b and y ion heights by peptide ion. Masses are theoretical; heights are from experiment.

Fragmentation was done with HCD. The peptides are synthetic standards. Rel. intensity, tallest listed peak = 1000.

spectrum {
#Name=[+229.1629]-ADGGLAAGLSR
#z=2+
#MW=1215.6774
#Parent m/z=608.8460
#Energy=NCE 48
mz	rel. int.	Annotation
175.119	1000	y1
262.151	160	y2
301.207	280	b1
375.235	40	y3
416.234	590	b2
432.257	160	y4
473.256	130	b3
503.294	130	y5
530.277	750	b4
574.331	110	y6
643.361	730	b5
687.415	50	y7
714.398	460	b6
744.436	40	y8
785.435	170	b7
801.458	490	y9
842.457	180	b8
916.485	60	y10
1042.573	30	b10
}

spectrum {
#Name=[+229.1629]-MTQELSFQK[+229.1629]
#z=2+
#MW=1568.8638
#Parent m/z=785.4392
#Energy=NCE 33
mz	rel. int.	Annotation
361.211	680	b1
376.276	1000	y1
462.258	370	b2
504.334	410	y2
590.317	350	b3
651.403	390	y3
719.360	960	b4
738.435	710	y4
832.444	490	b5
851.519	530	y5
919.476	420	b6
980.561	340	y6
1066.544	130	b7
1108.620	210	y7
1194.603	240	b8
1209.668	550	y8
}

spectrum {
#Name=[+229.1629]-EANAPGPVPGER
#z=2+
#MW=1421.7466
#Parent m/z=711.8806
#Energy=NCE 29
mz	rel. int.	Annotation
175.119	10	y1
359.213	10	b1
458.236	20	y4
544.293	10	b3
615.330	30	b4
711.378	150	y7
712.383	1000	b5
808.431	40	y8
965.525	30	b8
1064.548	10	y11
1248.642	10	b11
}

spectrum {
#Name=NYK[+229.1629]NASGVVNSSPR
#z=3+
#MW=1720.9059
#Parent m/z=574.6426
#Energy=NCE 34
mz	rel. int.	Annotation
175.119	220	y1
272.172	100	y2
278.114	200	b2
318.189	290	b3 2+
330.177	50	y6 2+
359.204	110	y3
375.211	120	b4 2+
379.711	80	y7 2+
410.729	300	b5 2+
446.236	250	y4
482.756	70	b7 2+
544.278	40	y11 2+
560.279	840	y5
635.371	310	b3
659.347	950	y6
722.907	510	y12 2+
749.414	80	b4
758.416	210	y7
804.439	50	y13 2+
815.437	720	y8
820.451	80	b5
902.469	1000	y9
964.505	70	b7
973.506	160	y10
1087.549	140	y11
}

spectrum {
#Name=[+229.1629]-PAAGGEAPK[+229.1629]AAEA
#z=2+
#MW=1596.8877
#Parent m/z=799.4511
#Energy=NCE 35
mz	rel. int.	Annotation
398.260	440	b2
469.297	470	b3
526.319	130	b4
583.340	120	b5
619.369	650	b9 2+
654.887	700	b10 2+
690.406	630	b11 2+
712.383	510	b6
754.927	930	b12 2+
783.420	590	b7
815.482	1000	y6
886.520	400	y7
1015.562	60	y8
1072.584	130	y9
1129.605	370	y10
1200.642	290	y11
1271.679	120	y12
}

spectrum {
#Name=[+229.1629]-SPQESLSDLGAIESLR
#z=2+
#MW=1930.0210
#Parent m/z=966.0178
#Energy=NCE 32
mz	rel. int.	Annotation
175.119	270	y1
288.203	50	y2
317.202	1000	b1
375.235	280	y3
504.278	80	y4
542.314	120	b3
617.362	60	y5
671.356	260	b4
688.399	50	y6
745.420	160	y7
758.388	140	b5
759.394	30	y14 2+
807.920	250	y15 2+
858.504	940	y8
871.472	140	b6
958.504	90	b7
973.531	100	y9
1060.563	240	y10
1073.531	630	b8
1173.647	110	y11
1186.615	100	b9
1243.637	80	b10
1260.679	300	y12
1314.674	150	b11
1389.722	150	y13
1427.758	70	b12
1517.781	40	y14
1556.801	100	b13
1614.833	640	y15
1643.833	30	b14
1756.917	40	b15
}